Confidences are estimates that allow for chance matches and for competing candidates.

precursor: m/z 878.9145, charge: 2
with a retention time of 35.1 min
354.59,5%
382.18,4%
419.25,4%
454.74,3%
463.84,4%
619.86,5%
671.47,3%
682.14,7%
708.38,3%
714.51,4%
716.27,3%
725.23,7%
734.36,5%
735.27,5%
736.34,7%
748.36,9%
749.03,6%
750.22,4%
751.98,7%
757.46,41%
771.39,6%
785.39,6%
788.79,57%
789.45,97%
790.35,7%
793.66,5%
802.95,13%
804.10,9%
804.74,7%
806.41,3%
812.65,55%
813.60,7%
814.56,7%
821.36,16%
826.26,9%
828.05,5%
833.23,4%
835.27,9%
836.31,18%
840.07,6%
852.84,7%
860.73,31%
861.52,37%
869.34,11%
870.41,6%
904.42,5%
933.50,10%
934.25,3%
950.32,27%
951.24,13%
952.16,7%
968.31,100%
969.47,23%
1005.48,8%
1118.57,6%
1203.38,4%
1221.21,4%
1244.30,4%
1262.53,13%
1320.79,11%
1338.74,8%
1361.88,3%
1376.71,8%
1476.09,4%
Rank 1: DQHNGSLTDPSSVHEK[+6.0201] (confidence 99%)
Calculated mass: 1755.8119 Da
Intensity explained: 60%
Backbone bonds with an ion: 10 of 15
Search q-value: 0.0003
Protein: Vacuole membrane protein 1 (Vmp1, Q99KU0)
Protein positions: 18-33
Organism: Mus musculus
Precursor neutral mass: 1755.814 Da
Fragment matches:
419.25  y3
789.45  y7
904.42  y8
1005.48  y9
1118.57  y10
1262.53  y12
1376.71  y13
757.46  y14^2+
821.36  y15^2+
968.31  b9
1338.74  b13
802.95  b15^2+
771.39  y7-18
748.36  y14-18^2+
812.65  y15-18^2+
734.36  b7-18
735.27  b7-17
835.27  b8-18
836.31  b8-17
950.32  b9-18
790.35  y7 iso1
951.24  b9-18 iso1
969.47  b9 iso1

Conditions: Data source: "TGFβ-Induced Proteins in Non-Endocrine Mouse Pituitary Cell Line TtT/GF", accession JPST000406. The sample was prepared from Mus musculus. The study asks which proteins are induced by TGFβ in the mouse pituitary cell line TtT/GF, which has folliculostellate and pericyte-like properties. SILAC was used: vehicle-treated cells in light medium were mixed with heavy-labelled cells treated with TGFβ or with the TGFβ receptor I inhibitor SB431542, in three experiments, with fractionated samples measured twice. Sample conditions: strain: TtT/GF; material: cultured cells; silac mix: vehicle (light) and SB431542 TGFβ receptor I inhibitor (heavy); fraction: fraction 8. Cleavage enzyme: trypsin. Data acquired on LTQ Orbitrap. Fragment tolerance: 0.5 m/z.